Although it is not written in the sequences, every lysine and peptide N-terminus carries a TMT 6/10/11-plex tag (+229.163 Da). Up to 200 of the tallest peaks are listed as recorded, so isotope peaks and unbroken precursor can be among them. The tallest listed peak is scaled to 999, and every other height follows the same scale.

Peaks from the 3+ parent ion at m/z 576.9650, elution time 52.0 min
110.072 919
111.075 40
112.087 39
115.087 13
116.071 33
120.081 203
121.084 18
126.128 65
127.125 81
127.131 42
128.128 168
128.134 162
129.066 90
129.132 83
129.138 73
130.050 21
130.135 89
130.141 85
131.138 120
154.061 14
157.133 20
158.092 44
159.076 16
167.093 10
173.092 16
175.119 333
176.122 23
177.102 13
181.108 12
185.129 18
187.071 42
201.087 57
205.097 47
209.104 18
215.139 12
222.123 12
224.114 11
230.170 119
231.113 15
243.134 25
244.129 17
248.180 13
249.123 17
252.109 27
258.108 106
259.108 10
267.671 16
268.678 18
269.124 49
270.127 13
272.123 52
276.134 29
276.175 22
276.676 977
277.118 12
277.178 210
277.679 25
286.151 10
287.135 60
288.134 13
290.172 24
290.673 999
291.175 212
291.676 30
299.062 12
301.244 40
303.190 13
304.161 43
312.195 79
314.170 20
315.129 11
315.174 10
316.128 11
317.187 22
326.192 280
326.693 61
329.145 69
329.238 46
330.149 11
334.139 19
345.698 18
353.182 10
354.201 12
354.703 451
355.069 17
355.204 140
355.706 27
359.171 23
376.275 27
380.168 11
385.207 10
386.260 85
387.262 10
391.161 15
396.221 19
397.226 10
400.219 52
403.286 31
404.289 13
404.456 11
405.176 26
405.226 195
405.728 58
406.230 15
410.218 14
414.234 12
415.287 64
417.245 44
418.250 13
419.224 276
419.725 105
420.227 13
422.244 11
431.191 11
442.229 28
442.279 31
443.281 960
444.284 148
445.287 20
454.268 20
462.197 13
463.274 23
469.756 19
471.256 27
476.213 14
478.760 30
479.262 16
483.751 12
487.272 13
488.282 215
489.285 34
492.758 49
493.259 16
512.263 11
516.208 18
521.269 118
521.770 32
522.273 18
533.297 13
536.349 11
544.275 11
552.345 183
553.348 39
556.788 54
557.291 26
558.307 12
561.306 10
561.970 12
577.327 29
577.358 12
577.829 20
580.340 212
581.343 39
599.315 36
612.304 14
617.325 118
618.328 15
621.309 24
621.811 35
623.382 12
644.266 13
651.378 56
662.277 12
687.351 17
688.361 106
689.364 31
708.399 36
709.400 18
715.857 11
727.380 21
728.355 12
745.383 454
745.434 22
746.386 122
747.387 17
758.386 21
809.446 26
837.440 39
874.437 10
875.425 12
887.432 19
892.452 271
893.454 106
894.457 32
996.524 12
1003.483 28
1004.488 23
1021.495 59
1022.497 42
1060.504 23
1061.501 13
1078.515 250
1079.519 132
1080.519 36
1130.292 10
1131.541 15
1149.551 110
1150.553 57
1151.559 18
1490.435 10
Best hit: VGGHAGEFGAEALER (confidence 0.99)
Theoretical neutral mass: 1727.8794 Da
Mass error: -3.6 ppm
Explained intensity: 81%
Backbone bonds with an ion: 14 of 14
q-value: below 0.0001
Observed mass: 1727.873 Da
Stretches of unproven order: none
Ion assignments: {"290.673": "b4(2+)", "443.281": "b3", "110.072": "imm H", "745.383": "y7", "354.703": "b6(2+)", "175.119": "y1", "326.192": "b5(2+)", "419.224": "b7(2+)", "892.452": "y8", "1078.515": "y10", "488.282": "y4", "580.340": "b4", "291.175": "b4(2+) M+1", "120.081": "imm F", "552.345": "a4", "128.128": "reporter ion", "128.134": "reporter ion", "444.284": "b3 M+1", "355.204": "b6(2+) M+1", "1079.519": "y10 M+1", "746.386": "y7 M+1", "131.138": "reporter ion", "230.170": "cleaved tag", "521.269": "b9(2+)", "617.325": "y5", "1149.551": "y11", "258.108": "internal AGE", "688.361": "y6", "893.454": "y8 M+1", "419.725": "b7(2+) M+1", "129.066": "internal AG", "130.135": "reporter ion", "130.141": "reporter ion", "386.260": "b2", "129.132": "reporter ion", "127.125": "reporter ion", "129.138": "reporter ion", "329.145": "internal GAEA", "126.128": "reporter ion", "415.287": "a3", "326.693": "b5(2+) M+1", "287.135": "y2-NH3", "1021.495": "y9", "1150.553": "y11 M+1", "201.087": "internal AE", "651.378": "b5", "556.788": "b10(2+)", "272.123": "internal AEA", "400.219": "y3-NH3", "492.758": "b8(2+)", "205.097": "internal FG", "329.238": "b1", "417.245": "y3", "158.092": "y1-NH3", "304.161": "y2", "187.071": "internal GE", "127.131": "reporter ion", "1022.497": "y9 M+1", "301.244": "a1", "111.075": "imm H M+1", "553.348": "a4 M+1", "837.440": "b7", "112.087": "imm R-NH3", "581.343": "b4 M+1", "599.315": "y5-H2O", "708.399": "b6", "1080.519": "y10 M+2", "621.811": "b11(2+) M+1", "489.285": "y4 M+1", "521.770": "b9(2+) M+1", "894.457": "y8 M+2", "689.364": "y6 M+1", "291.676": "b4(2+) M+2", "276.134": "internal FGA", "1003.483": "y9-H2O", "252.109": "internal GGH", "471.256": "y4-NH3", "355.706": "b6(2+) M+2", "809.446": "a7", "405.176": "internal AGEF", "557.291": "b10(2+) M+1", "243.134": "internal LE", "621.309": "b11(2+)", "176.122": "y1 M+1", "1060.504": "y10-H2O", "1004.488": "y9-H2O M+1", "317.187": "b5-H2O(2+)", "727.380": "y7-H2O", "445.287": "b3 M+2", "314.170": "internal EAL", "157.133": "internal AL-CO", "334.139": "internal GEF", "345.698": "b6-H2O(2+)", "709.400": "b6 M+1", "1151.559": "y11 M+2", "522.273": "b9(2+) M+2", "209.104": "internal HA", "121.084": "imm F M+1", "185.129": "internal AL", "249.123": "internal EF-CO", "747.387": "y7 M+2", "159.076": "internal GE-CO", "493.259": "b8(2+) M+1", "173.092": "internal AE-CO", "1131.541": "y11-H2O", "391.161": "internal GEFG", "618.328": "y5 M+1", "612.304": "b11-H2O(2+)", "410.218": "b7-H2O(2+)", "418.250": "y3 M+1", "420.227": "b7(2+) M+2", "1061.501": "y10-H2O M+1", "177.102": "internal FG-CO", "875.425": "y8-NH3", "277.118": "internal EF", "215.139": "internal LE-CO", "728.355": "y7-NH3", "623.382": "a5", "181.108": "internal HA-CO", "483.751": "b8-H2O(2+)", "330.149": "internal GAEA M+1", "316.128": "internal GEF-H2O", "512.263": "b9-H2O(2+)", "874.437": "y8-H2O", "259.108": "internal EF-H2O", "385.207": "internal AEAL", "286.151": "y2-H2O", "315.174": "internal EAL M+1", "387.262": "b2 M+1"}

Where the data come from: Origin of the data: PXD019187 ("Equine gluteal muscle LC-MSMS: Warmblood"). This one is from Equus caballus. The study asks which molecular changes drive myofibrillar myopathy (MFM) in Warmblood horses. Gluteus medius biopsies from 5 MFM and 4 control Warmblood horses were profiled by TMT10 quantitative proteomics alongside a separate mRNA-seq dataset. Sample details: strain: Warmblood; material: gluteus medius muscle; mixed groups: myofibrillar myopathy and control horses in one TMT10 set; extract: RIPA buffer protein extract, tryptic peptides. Proteolysis was carried out with trypsin. Instrument for these spectra: Q Exactive HF.